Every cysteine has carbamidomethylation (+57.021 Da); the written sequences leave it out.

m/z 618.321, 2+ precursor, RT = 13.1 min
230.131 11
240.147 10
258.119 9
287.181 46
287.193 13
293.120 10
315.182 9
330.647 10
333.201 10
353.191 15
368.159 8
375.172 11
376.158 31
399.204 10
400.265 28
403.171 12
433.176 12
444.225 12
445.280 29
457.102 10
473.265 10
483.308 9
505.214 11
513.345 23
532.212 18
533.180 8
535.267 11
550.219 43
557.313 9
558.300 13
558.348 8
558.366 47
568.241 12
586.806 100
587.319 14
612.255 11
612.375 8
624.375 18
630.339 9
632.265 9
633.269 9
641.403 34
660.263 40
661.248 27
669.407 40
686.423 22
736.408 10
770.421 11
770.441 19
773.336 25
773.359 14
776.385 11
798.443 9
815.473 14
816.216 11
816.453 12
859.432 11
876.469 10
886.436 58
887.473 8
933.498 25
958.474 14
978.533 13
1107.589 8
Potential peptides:
1) QEYEQLIAKN (99%)
Modified residues: none
Calculated mass: 1234.6194 Da
Share of listed intensity explained: 29%
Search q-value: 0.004
Organism: Homo sapiens
Neutral mass: 1234.627 Da
Fragment matches: 445.280 (y4) | 558.366 (y5) | 686.423 (y6) | 815.473 (y7) | 978.533 (y8) | 550.219 (b4) | 798.443 (y7-17) | 532.212 (b4-18) | 660.263 (b5-18) | 661.248 (b5-17) | 773.359 (b6-18) | 886.436 (b7-18)

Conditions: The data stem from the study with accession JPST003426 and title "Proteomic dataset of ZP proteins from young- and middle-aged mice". Sample source (organism): Mus musculus. Sample details: material: zona pellucida from MII oocytes. Peptides were produced with trypsin as the protease.